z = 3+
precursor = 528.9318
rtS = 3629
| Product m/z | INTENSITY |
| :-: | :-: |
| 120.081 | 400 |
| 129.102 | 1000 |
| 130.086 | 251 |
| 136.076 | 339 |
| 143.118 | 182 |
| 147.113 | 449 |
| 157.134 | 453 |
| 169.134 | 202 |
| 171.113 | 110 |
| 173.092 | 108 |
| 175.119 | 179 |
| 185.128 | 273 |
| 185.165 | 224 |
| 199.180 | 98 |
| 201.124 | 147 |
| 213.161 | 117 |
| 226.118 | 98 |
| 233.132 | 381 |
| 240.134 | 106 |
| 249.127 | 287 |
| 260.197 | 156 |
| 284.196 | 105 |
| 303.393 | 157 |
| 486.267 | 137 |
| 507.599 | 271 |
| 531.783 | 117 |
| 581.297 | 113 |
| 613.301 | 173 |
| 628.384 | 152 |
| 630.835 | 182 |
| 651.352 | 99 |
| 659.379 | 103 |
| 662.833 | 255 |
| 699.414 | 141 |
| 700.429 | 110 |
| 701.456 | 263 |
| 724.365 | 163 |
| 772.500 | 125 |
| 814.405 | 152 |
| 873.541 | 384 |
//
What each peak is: y_1 +K at 147.113, y_2 +L at 260.197, y_10^2 at 531.783, y_11^2 +M(+31.99) at 613.301, y_12^2 +V at 662.833, y_1-H2O at 129.102, y_1-NH3 at 130.086, a_2 at 233.132, precursor-CH4SO^3 at 507.599
Suggested sequence: M(+15.99)IVM(+31.99)GSKMDGNLLK (prob. 0.35)

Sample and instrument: Cleavage enzyme: trypsin. Spectra were acquired by HCD fragmentation.